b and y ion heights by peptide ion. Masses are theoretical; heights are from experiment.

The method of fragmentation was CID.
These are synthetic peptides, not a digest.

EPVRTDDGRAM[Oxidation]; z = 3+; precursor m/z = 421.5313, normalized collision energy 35
166.053 20 y1
225.610 20 y4(2+)
237.090 60 y2
283.124 280 y5(2+)
340.637 310 y6(2+)
391.161 120 y7(2+)
393.191 20 y3
450.213 170 y4
469.211 999 y8(2+)
518.746 30 y9(2+)
565.240 829 y5
567.272 40 y10(2+)
680.267 160 y6
781.315 10 y7

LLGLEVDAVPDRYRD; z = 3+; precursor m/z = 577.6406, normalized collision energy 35
227.175 40 b2
284.197 20 b3
496.251 20 y8(2+)
553.765 30 y9(2+)
603.299 60 y10(2+)
667.820 100 y11(2+)
724.337 30 y5
752.873 999 y13(2+)
809.415 60 y14(2+)

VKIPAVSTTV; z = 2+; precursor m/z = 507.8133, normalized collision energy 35
219.134 130 y2
228.171 220 b2
320.182 30 y3
341.255 220 b3
398.750 10 b8(2+)
407.214 370 y4
438.307 60 b4
449.274 290 b9(2+)
458.279 70 y9(2+)
577.319 40 y6
608.413 999 b6
674.372 470 y7
695.445 70 b7
787.456 310 y8
796.493 70 b8
897.540 80 b9
915.551 20 y9